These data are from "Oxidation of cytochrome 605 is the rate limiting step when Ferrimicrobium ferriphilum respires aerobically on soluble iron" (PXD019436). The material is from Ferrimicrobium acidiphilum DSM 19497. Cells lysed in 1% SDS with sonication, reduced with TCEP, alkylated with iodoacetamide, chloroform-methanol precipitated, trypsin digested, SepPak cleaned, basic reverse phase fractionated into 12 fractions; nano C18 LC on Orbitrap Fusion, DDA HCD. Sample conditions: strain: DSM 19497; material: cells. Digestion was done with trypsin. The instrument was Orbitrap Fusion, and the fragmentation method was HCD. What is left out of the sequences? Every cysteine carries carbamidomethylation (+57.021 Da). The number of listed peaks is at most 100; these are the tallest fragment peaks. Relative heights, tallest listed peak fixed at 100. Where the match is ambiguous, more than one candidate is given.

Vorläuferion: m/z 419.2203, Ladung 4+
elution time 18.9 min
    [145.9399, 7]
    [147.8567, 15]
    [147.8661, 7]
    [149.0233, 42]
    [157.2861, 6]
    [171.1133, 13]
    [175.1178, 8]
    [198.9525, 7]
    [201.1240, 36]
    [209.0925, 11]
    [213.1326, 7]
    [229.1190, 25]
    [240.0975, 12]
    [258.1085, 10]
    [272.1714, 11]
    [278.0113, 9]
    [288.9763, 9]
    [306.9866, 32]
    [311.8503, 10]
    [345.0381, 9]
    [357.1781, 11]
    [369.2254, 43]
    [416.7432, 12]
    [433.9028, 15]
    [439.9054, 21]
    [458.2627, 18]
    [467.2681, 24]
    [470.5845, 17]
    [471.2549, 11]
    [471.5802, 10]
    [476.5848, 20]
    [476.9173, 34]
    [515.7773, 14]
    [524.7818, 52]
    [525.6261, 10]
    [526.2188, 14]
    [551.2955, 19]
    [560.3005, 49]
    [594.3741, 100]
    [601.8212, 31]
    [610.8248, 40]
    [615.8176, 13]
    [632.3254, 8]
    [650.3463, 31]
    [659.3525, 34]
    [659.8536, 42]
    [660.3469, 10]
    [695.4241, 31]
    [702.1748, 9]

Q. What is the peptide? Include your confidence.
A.
1. VEQPTADTHTPKPPR	confident, 99%

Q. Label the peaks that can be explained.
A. y1 at 175.1178, a2 at 201.1240, b2 at 229.1190, int. EQ-18 at 240.0975, int. EQ at 258.1085, y2 at 272.1714, y8^3+ at 311.8503, b3 at 357.1781, y3 at 369.2254, y7^2+ at 416.7432, y12^3+ at 439.9054, y8-18^2+ at 458.2627, y8^2+ at 467.2681, y9-18^2+ at 515.7773, y9^2+ at 524.7818, y10-18^2+ at 551.2955, y10^2+ at 560.3005, y5 at 594.3741, y11-18^2+ at 601.8212, y11^2+ at 610.8248, y12-18^2+ at 650.3463, y12^2+ at 659.3525, y12^2+ isotope at 659.8536, y6 at 695.4241